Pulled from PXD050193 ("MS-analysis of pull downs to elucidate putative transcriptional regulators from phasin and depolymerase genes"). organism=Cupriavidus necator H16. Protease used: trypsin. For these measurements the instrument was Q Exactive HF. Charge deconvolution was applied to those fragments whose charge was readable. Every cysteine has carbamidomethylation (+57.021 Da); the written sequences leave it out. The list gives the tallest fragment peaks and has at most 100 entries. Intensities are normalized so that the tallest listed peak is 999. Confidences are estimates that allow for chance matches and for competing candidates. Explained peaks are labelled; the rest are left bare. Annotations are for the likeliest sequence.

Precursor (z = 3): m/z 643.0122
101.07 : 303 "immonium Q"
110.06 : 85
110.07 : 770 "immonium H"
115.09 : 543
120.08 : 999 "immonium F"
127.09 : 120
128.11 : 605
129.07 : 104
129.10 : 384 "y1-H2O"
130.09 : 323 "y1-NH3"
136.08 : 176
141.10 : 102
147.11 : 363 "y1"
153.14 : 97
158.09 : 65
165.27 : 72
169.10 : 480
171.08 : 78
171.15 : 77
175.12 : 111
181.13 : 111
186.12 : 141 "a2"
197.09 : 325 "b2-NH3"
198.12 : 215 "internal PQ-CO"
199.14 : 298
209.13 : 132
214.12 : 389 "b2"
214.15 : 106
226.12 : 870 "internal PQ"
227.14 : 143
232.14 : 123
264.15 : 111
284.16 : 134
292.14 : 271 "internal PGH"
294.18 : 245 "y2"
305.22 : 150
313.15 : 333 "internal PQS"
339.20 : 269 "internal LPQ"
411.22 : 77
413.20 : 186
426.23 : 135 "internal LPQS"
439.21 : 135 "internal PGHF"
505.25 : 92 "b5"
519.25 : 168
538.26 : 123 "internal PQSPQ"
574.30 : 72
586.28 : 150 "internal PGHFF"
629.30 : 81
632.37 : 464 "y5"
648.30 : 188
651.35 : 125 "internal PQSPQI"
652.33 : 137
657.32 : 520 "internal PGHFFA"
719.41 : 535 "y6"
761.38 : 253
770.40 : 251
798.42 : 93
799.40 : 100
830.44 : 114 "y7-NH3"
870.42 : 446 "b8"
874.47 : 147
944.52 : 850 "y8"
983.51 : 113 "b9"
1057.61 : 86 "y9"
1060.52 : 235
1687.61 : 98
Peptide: VNPGHFFALPQSPQIFK
How sure: 0.99
Modified residues: none; Elemental formula: C93H135N23O22; Calculated mass: 1926.0152 Da; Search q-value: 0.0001; Taxon: Cupriavidus necator; Precursor neutral mass: 1926.015 Da; Residues whose order the peaks leave open: V1-N2, P3-H5, F6-A8, P10-Q11, P13-I15